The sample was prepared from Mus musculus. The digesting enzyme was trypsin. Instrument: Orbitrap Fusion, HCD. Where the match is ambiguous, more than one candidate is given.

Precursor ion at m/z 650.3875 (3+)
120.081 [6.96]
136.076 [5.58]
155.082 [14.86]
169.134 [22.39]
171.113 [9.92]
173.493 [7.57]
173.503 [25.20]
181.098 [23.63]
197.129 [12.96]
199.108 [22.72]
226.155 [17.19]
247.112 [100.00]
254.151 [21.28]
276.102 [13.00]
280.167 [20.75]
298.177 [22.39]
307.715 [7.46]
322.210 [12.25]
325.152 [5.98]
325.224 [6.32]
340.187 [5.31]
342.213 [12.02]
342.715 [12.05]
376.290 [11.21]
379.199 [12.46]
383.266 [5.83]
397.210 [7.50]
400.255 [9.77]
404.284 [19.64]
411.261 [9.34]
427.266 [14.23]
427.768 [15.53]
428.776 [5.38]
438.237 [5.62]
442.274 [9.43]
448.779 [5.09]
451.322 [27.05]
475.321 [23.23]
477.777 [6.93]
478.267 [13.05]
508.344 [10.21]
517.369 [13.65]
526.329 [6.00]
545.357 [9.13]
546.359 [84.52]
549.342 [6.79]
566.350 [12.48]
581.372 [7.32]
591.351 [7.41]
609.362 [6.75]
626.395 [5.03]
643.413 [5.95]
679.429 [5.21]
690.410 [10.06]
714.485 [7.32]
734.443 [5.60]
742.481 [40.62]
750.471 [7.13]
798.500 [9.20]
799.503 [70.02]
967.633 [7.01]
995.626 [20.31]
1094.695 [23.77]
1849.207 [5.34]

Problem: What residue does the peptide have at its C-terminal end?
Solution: M, that is, methionine.

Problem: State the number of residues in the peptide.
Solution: Peptide length = 17 residues.

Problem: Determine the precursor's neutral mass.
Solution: 1948.141 Da, which is the difference m/z − 1.00728 multiplied by 3.

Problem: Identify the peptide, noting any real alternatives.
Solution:
  (tmtpro)-VAAPVGPVVPTPTVLPM | confident, 99%

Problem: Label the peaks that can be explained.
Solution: 247.112 y2, 546.359 b3, 799.503 b6, 742.481 b5, 1094.695 b9, 181.098 internal-PT-H2O, 475.321 b2, 199.108 internal-PT, 169.134 internal-PV-CO, 298.177 internal-VPT, 254.151 internal-PVG, 280.167 internal-VPT-H2O, 995.626 b8, 404.284 b1, 155.082 internal-GP, 197.129 internal-PV, 376.290 a1, 171.113 internal-PT-CO, 411.261 internal-PTVL, 397.210 internal-PTPT, 591.351 internal-PVVPTP, 714.485 a5, 967.633 a8, 549.342 internal-PVGPVV, 609.362 internal-PTPTVL, 643.413 b4

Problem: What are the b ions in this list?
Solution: b1, b2, b3, b4, b5, b6, b8 and b9.

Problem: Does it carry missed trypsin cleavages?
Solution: None present.

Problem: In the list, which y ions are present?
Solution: y2.